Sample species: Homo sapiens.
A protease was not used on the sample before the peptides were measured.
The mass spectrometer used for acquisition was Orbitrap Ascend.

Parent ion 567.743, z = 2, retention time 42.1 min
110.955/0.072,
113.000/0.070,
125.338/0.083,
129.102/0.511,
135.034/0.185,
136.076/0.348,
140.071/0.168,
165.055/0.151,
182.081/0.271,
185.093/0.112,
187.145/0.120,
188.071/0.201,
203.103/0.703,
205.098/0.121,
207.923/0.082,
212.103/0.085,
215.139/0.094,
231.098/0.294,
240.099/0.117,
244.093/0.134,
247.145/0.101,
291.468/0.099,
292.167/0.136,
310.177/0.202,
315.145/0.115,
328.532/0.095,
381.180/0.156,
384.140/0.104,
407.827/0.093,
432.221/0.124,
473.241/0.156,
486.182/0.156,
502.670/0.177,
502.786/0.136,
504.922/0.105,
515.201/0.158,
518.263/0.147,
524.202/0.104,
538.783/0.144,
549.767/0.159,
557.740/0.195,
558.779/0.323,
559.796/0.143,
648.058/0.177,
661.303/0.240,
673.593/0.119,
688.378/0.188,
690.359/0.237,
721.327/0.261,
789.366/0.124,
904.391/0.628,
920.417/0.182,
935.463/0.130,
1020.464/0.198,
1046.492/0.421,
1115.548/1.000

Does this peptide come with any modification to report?
No, there is none to report.

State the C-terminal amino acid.
That is tyrosine (Y).

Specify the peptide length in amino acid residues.
Residues: 9.

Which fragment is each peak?
immonium Y (136.08) | y1 (182.08) | a2 (203.10) | b2 (231.10) | y2-H2O (292.17) | y2 (310.18) | y3 (473.24) | y5 (661.30) | y6 (789.37) | y7 (904.39)

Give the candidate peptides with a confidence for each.
TEDQGMYKY, very strong

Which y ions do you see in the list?
y1, y2, y3, y5, y6 and y7.

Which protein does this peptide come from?
Brefeldin A-inhibited guanine nucleotide-exchange protein 2 (ARFGEF2, Q9Y6D5), residues 1597 to 1605.

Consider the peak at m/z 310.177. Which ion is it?
m/z 310.177 is labelled y2, which refers to the last 2 residues (KY), charge 1+.